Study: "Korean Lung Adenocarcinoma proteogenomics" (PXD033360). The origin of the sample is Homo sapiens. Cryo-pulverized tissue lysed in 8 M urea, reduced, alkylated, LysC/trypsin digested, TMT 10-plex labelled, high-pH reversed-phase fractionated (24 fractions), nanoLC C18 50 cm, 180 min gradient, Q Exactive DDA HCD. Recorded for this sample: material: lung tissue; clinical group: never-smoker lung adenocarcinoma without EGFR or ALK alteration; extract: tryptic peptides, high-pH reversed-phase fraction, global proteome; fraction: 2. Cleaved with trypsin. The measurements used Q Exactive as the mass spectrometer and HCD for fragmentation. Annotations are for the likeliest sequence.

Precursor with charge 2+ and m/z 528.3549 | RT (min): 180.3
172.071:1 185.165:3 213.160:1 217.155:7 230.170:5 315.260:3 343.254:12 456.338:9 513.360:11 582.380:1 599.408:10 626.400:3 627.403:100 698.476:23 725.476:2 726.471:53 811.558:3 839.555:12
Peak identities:
* 172.071 = int(GN)
* 185.165 = int(VL-CO)
* 213.160 = int(VL)
* 217.155 = y2
* 230.170 = tag ion
* 315.260 = a1
* 343.254 = b1
* 456.338 = b2
* 513.360 = b3
* 599.408 = a4
* 627.403 = b4
* 698.476 = a5
* 726.471 = b5
* 811.558 = a6
* 839.555 = b6
Peptide: (+229.16)-LLGNVLVV
Posterior probability: 99%
Modifications: a TMT 6/10/11-plex tag on the N-terminus
Elemental formula: C47[13C]4H91N10[15N]O12
Precursor error: -0.1 ppm
Intensity explained: 97%
Bond coverage: 6 of 7
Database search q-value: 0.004
Observed mass: 1054.695 Da
Stretches of unproven order: none